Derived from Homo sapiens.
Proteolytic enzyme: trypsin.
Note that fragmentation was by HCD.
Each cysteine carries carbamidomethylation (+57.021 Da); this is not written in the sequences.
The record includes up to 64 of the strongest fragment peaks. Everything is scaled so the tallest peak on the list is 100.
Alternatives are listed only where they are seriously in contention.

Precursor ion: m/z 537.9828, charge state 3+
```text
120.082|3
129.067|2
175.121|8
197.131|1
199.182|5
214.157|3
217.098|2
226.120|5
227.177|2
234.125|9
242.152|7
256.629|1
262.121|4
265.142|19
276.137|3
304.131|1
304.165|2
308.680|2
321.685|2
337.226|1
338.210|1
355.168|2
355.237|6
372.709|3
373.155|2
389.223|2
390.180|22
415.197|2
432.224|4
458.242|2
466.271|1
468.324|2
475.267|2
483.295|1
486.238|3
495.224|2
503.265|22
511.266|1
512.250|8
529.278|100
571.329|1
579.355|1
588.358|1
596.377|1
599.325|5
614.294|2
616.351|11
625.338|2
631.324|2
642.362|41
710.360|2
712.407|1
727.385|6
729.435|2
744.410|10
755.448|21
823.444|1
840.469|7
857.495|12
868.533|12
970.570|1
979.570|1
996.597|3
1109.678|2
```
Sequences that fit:
* NFQIIQLIIPQER | 0.99
Formula: C74H122N20O20 | Calculated mass: 1610.9144 Da | Intensity explained: 91% | Cleavages seen: 11 of 12 | Protein match: Phosphatidylinositol-3-phosphate phosphatase MTMR7 (MTMR7, Q9Y216) | Residues: 76-88 | Observed mass: 1610.927 Da
Peak labels: 175.121 = y1, 304.165 = y2, 432.224 = y3, 529.278 = y4, 265.142 = y4++, 642.362 = y5, 321.685 = y5++, 755.448 = y6, 868.533 = y7, 996.597 = y8, 1109.678 = y9, 262.121 = b2, 390.180 = b3, 503.265 = b4, 616.351 = b5, 744.410 = b6, 857.495 = b7, 415.197 = y3-NH3, 511.266 = y4-H2O, 512.250 = y4-NH3, 256.629 = y4-NH3++, 625.338 = y5-NH3, 979.570 = y8-NH3, 373.155 = b3-NH3, 486.238 = b4-NH3, 599.325 = b5-NH3, 727.385 = b6-NH3, 840.469 = b7-NH3, 234.125 = a2, 475.267 = a4, 588.358 = a5, 199.182 = internal II-CO, 214.157 = internal QI-CO, 226.120 = internal PQ, 227.177 = internal II, 242.152 = internal QI, 276.137 = internal FQ, 355.237 = internal QII, 389.223 = internal FQI, 468.324 = internal IIQL, 483.295 = internal QIIQ, 120.082 = immonium F